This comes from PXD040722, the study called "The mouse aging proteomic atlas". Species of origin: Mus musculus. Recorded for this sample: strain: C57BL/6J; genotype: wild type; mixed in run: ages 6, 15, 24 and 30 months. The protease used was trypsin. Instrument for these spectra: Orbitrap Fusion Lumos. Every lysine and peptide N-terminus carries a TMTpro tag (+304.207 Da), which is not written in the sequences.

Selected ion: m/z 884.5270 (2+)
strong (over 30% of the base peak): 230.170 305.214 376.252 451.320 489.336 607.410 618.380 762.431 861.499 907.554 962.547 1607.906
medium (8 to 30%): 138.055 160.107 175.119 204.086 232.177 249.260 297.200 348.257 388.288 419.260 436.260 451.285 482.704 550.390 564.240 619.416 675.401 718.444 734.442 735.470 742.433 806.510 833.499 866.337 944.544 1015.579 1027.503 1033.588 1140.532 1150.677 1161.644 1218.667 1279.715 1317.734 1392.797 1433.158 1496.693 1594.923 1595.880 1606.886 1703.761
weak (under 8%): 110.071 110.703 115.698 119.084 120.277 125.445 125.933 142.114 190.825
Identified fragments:
y1 +K	451.320
y2 +V	550.390
y3 +G	607.410
y4 +Q	735.470
y5 +A	806.510
y6 +T	907.554
y9 +GSV	1150.677
y10 +E	1279.715
y11 +I	1392.797
b1 +A	376.252
b2 +I	489.336
b3 +E	618.380
b4 +G	675.401
b5 +S	762.431
b6 +V	861.499
b7 +T	962.547
b8 +A	1033.588
b9 +Q	1161.644
b10 +G	1218.667
b11 +V	1317.734
y4-NH3	718.444
b7-H2O	944.544
b8-H2O	1015.579
a1	348.257
a5	734.442
cleaved tag	305.214
Best candidate: AIEGSVTAQGVK
How sure: firm
Competing matches: -
Formula: C65[13C]14H136N16[15N]4O24; Mass error: +0.4 ppm; Share of listed intensity explained: 66%; Bonds covered: 11 of 11; Protein match: Chloride channel protein 2 (Clcn2, Q9R0A1); Taxon: Mus musculus